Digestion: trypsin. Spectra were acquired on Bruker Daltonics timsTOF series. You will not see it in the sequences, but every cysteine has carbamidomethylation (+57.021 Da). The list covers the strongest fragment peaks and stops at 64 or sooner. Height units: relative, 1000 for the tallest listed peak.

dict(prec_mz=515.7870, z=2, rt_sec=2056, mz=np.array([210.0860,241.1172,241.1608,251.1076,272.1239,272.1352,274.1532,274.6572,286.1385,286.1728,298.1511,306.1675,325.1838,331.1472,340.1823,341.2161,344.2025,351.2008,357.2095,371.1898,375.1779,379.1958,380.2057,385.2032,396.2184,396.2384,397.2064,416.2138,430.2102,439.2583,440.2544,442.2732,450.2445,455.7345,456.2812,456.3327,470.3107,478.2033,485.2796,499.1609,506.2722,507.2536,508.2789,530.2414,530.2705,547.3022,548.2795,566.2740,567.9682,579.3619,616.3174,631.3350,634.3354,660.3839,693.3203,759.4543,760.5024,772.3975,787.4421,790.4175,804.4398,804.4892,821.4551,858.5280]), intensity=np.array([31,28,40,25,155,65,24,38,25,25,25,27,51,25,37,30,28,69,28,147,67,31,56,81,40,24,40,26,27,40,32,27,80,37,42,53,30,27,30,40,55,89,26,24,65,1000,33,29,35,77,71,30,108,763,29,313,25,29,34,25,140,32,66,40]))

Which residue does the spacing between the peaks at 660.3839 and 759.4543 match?
The separation is 99.0704, consistent with valine (V) at residue mass 99.0684.

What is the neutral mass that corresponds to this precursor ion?
A neutral mass of 1029.559 Da follows from (m/z − 1.00728) × 2.

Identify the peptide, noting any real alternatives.
1) GDVVLPFQR (0.99)

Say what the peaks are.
[(272.1239, "b3"), (274.1532, "y4²⁺"), (371.1898, "b4"), (450.2445, "y3"), (530.2705, "y4-NH3"), (547.3022, "y4"), (660.3839, "y5"), (759.4543, "y6"), (858.5280, "y7")]

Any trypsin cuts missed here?
It has none.

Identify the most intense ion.
Assignment for m/z 547.3022: y4, i.e. the last 4 residues (PFQR), charge 1+.